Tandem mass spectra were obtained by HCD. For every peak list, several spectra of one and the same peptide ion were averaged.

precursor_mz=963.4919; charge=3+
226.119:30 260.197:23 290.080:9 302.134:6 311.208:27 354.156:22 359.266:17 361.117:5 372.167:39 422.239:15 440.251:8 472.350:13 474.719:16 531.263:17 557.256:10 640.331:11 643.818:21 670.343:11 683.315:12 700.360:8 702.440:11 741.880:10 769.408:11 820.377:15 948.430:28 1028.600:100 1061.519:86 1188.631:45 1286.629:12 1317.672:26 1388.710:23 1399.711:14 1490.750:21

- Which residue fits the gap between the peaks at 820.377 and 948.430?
  Here the gap is 128.053, a match for glutamine (Q) with its residue mass of 128.059.

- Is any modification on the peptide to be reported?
  Yes; carbamidomethylation on C17.

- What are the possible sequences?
  FSHPVDHQLPAGITAEC[Carbamidomethyl]PTQTEIVLK (confident)

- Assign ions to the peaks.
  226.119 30 int(PAG)
260.197 23 y2
290.080 9 int(EC[Carbamidomethyl])
302.134 6 int(TAE)
311.208 27 ?
354.156 22 b3-18
359.266 17 y3
361.117 5 int(AEC[Carbamidomethyl])
372.167 39 b3
422.239 15 ?
440.251 8 int(PAGIT)
472.350 13 y4
474.719 16 b8^2+
531.263 17 b9^2+
557.256 10 int(PTQTE)
640.331 11 ?
643.818 21 b12^2+
670.343 11 int(PTQTEI)
683.315 12 b6
700.360 8 b13^2+
702.440 11 y6
741.880 10 b14-18^2+
769.408 11 ?
820.377 15 b7
948.430 28 b8
1028.600 100 y9
1061.519 86 b9
1188.631 45 y10
1286.629 12 b12
1317.672 26 y11
1388.710 23 y12
1399.711 14 b13
1490.750 21 ?

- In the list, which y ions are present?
  y2, y3, y4, y6, y9, y10, y11 and y12.

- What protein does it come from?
  Large ribosomal subunit protein uL6 (rplF, P0AG55), residues 109 to 134.

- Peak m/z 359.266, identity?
  The signal at m/z 359.266 is annotated y3: the last 3 residues (VLK), charge 1+.